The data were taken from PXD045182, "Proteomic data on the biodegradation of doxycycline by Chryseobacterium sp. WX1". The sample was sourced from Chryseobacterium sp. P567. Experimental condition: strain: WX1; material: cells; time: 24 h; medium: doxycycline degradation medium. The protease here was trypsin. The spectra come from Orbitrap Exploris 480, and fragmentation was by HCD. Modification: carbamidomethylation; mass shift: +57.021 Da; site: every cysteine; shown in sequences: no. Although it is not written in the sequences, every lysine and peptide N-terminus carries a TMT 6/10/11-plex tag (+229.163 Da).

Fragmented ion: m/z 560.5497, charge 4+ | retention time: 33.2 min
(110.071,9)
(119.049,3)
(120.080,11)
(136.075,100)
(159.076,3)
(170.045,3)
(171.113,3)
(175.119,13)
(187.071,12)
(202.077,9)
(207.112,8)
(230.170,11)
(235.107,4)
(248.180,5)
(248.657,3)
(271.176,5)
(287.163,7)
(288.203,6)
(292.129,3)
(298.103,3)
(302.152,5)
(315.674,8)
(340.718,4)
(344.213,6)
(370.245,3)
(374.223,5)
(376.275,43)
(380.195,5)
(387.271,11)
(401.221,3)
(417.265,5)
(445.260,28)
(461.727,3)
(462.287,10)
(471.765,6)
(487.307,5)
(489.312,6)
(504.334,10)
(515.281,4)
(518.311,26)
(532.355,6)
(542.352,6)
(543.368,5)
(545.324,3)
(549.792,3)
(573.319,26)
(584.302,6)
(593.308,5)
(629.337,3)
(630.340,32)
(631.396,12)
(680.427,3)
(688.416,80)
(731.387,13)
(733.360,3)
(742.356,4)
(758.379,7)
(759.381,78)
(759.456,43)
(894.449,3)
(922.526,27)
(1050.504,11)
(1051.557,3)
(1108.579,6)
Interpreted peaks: 376.275 y1 | 504.334 y2 | 543.368 b3 | 680.427 b4 | 340.718 b4++ | 471.765 b6++ | 515.281 b7++ | 733.360 b11++ | 487.307 y2-NH3 | 549.792 b8-H2O++ | 593.308 b9-H2O++ | 110.071 imm. H | 120.080 imm. F | 230.170 intact tag
Proposed peptide: VTLHFDSSSFDGNVQK, strong
Modifications: only the fixed ones
Chemical formula: C94[13C]8H157N23[15N]2O31
Calculated monoisotopic mass: 2238.1686 Da
Cleavages seen: 7 of 15